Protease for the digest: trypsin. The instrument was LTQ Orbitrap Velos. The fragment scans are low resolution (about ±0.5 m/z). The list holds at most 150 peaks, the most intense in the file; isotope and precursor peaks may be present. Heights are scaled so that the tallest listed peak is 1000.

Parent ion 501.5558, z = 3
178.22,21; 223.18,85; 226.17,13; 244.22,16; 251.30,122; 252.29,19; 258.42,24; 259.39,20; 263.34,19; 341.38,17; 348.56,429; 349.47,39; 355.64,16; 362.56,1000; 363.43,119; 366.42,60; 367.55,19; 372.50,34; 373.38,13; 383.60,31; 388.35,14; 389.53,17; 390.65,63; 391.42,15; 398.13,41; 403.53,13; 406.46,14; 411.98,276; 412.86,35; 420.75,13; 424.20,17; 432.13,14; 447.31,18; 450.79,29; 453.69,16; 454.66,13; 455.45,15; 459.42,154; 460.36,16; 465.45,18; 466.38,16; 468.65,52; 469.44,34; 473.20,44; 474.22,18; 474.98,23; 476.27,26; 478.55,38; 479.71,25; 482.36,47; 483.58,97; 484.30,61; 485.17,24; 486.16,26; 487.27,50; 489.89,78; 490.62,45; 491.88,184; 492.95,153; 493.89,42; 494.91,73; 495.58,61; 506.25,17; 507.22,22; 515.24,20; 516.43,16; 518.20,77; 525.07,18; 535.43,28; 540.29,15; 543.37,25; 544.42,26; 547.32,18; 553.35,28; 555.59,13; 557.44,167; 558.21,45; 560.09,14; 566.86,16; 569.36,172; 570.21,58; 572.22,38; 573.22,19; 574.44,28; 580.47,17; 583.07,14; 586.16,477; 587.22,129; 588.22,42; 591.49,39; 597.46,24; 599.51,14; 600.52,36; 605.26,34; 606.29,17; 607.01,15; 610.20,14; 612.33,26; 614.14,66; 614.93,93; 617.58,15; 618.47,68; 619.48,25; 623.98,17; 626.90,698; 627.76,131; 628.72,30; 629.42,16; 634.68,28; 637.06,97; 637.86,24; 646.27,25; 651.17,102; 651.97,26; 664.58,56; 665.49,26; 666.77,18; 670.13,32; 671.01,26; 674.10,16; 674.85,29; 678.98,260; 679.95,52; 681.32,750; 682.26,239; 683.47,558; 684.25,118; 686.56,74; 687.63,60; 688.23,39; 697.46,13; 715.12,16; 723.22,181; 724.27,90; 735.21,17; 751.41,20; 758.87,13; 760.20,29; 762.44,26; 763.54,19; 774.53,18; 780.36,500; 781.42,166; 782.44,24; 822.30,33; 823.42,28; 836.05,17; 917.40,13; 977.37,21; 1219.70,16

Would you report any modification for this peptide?
Modified: yes (methylthio (MMTS) blocking on C4).

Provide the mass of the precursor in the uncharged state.
Neutral mass: 1501.646 Da; formula: (m/z − 1.00728) × 3.

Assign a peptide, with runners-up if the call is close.
HIDC(+45.99)AHVYQNEK (near certain)

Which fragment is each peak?
518.20 y4 | 681.32 y5 +Y | 780.36 y6 +V | 390.65 y6²⁺ | 459.42 y7²⁺ +H | 569.36 y9²⁺ +C(+45.99)A | 626.90 y10²⁺ +D | 683.47 y11²⁺ +I | 515.24 b4 | 586.16 b5 +A | 723.22 b6 +H | 362.56 b6²⁺ | 822.30 b7 +V | 411.98 b7²⁺ | 557.44 b9²⁺ +YQ | 678.98 b11²⁺ +NE | 223.18 a2 | 587.22 b5 iso1 | 682.26 y5 iso1 | 724.27 b6 iso1 | 781.42 y6 iso1

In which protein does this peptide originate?
NADP-dependent oxidoreductase domain-containing protein (BEMITA_LOCUS12668, A0A9P0F6R5), residues 45 to 56.